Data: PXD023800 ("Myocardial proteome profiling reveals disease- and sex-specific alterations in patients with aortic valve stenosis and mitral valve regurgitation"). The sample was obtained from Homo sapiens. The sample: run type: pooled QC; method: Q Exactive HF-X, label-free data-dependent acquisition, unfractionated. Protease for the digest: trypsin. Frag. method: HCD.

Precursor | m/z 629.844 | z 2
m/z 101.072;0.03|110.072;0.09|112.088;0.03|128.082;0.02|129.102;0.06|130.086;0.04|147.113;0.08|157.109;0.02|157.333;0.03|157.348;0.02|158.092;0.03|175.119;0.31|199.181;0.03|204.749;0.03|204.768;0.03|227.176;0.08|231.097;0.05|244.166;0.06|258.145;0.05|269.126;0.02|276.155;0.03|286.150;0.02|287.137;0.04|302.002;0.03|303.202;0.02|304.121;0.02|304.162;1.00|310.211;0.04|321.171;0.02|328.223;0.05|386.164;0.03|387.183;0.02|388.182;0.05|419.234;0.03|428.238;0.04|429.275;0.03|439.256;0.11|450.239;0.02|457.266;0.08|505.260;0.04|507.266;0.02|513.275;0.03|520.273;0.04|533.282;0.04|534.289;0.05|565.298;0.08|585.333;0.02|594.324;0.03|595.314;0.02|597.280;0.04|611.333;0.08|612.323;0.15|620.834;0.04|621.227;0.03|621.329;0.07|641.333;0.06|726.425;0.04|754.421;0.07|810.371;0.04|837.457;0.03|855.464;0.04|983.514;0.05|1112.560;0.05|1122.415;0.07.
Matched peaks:
y1 +K: 147.113
y2 +E: 276.155
y4 +TQ: 505.260
b2 +RE: 286.150
b4 +QV: 513.275
b5 +Q: 641.333
b5++: 321.171
b6 +I: 754.421
b7 +T: 855.464
b7++: 428.238
b8 +Q: 983.514
b9 +E: 1112.560
y1-H2O: 129.102
y1-NH3: 130.086
y2-H2O: 258.145
y3-NH3: 387.183
b2-NH3: 269.126
b7-H2O: 837.457
b7-H2O++: 419.234
a6: 726.425
precursor-H2O++: 620.834
precursor-NH3++: 621.329
imm. Q: 101.072
imm. R-NH3: 112.088
Assignment: REQVQITQEK (99%)
Modified residues: none
Molecular formula: C52H91N17O19
Monoisotopic mass: 1257.6677 Da
Share of listed intensity explained: 25%
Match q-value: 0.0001
Protein's organism: Homo sapiens
Observed mass: 1257.673 Da
Residues whose order the peaks leave open: R1-E2, Q3-V4